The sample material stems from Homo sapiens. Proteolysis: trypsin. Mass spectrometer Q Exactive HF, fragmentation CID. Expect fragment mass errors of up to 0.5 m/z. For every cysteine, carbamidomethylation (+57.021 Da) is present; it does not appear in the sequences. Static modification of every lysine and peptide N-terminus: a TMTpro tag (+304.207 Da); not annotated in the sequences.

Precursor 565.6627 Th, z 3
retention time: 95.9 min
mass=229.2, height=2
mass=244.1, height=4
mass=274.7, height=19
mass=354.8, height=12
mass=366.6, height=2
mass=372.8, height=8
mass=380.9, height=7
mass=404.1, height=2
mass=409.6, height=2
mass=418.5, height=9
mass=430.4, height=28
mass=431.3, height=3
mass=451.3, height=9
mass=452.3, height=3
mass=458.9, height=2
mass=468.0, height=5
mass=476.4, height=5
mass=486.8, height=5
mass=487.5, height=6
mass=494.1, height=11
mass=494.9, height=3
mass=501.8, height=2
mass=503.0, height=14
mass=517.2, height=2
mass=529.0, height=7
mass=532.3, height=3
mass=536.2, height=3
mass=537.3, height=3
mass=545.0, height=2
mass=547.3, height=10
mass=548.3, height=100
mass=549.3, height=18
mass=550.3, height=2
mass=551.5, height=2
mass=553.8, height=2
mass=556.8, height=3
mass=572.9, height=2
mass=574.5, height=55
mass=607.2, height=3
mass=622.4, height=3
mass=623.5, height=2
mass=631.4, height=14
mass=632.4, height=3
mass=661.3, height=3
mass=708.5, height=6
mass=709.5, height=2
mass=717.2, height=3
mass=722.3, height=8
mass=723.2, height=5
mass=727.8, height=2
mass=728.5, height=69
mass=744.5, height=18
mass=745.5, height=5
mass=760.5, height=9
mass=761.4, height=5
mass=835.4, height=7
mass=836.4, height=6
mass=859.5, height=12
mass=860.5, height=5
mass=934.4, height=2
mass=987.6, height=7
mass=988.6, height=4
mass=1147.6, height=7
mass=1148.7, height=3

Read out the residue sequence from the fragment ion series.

Precursor neutral mass is 1693.966 Da (m/z 565.6627, charge state 3+).

y series from the C-terminal end, starting value H2O + H+ (19.018):
y1 451.3: +432.3 = K(+304.21)
y2 548.3: +97.0 = P
y3 708.5: +160.2 = C(+57.02)
The last y ion falls 986.5 short of MH+, which corresponds to a stretch of undetermined residues

b series from the N-terminal end, starting value H+ (1.007):
b2 532.3: +531.3 = a gap (could be A + R, or L/I + N, or Q + V, after taking off the terminal +304.21, in either order)
b3 631.4: +99.1 = V
b4 744.5: +113.1 = L/I
b5 859.5: +115.0 = D
b6 987.6: +128.1 = Q
b7 1147.6: +160.0 = C(+57.02)
From the last b ion to the whole peptide (MH+ - H2O): 529.4 = a gap (could be K(+304.21) + P, in either order)

From these steps alone: <531.3>VLDQCPK. Each L may be isoleucine.

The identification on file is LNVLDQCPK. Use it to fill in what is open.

531.3 = [TMTpro]-LN (calculated 531.334)
The peptide's calculated mass is 1693.968 Da.

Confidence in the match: 0.99
Marked peaks: y1 451.3, y2 548.3, y2++ 274.7, y3 708.5, y3++ 354.8, y5++ 476.4, b2 532.3, b3 631.4, b4 744.5, b4++ 372.8, b5 859.5, b5++ 430.4, b6 987.6, b6++ 494.1, b7 1147.6, b7++ 574.5, y5-NH3 934.4, b1 or y4++ 418.5, y1 M+1 452.3, y2 M+1 549.3, b3 M+1 632.4, y3 M+1 709.5, b4 M+1 745.5, b5 M+1 860.5, b6 M+1 988.6, b7 M+1 1148.7